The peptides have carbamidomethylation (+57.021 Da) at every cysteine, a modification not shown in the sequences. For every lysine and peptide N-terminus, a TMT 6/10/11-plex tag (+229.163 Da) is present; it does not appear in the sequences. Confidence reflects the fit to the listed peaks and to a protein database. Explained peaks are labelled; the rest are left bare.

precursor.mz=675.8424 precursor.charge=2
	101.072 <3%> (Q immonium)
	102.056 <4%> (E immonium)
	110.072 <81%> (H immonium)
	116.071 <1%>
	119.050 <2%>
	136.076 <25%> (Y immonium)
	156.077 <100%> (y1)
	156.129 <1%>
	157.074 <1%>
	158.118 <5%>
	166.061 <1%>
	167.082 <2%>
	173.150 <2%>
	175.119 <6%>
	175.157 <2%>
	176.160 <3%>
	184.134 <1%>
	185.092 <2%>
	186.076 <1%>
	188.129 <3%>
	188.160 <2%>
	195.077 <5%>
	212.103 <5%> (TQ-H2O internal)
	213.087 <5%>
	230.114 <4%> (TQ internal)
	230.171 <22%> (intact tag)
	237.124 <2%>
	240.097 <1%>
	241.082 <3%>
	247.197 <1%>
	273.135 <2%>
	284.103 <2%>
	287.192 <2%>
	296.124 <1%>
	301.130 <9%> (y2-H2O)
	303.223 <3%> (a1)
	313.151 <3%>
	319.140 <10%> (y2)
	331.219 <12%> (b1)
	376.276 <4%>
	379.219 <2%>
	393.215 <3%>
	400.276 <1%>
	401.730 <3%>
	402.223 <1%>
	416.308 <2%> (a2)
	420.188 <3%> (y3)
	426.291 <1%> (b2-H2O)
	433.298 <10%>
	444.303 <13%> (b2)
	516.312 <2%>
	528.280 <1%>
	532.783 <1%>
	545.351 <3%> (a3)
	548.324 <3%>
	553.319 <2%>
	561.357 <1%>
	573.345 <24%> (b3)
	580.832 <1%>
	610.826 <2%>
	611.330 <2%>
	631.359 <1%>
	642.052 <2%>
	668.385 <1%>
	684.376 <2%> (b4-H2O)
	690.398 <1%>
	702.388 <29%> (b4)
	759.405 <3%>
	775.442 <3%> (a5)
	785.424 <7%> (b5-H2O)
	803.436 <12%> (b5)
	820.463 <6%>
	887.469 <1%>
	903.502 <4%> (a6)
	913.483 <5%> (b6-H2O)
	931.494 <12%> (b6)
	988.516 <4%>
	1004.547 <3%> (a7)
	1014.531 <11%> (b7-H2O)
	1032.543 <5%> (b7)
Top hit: TLEETQTYH
Reliability: 0.99
Next best: none close
Chemical formula: C56[13C]4H92N13[15N]O21
Monoisotopic mass: 1349.6666 Da
Explained intensity: 77%
Bonds covered: 8 of 8
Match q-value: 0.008
From protein: Myomesin-1 (Myom1, Q62234)
Location: 238-246
Residues the ladder does not order: none

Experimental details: Species of origin: Mus musculus. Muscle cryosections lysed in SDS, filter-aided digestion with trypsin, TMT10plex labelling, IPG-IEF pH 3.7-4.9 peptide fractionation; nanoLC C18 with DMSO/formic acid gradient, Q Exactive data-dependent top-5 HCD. Experimental condition: strain: C57BL/6 background; material: tibialis anterior muscle; health: mixed: healthy and Duchenne muscular dystrophy models; time: 16 weeks of age; multiplexed genotypes: wild type, mdx, mdx52 (3 mice each); fraction: IEF fraction 45. The proteins were cleaved with trypsin. MS instrument: Q Exactive | fragmentation: HCD.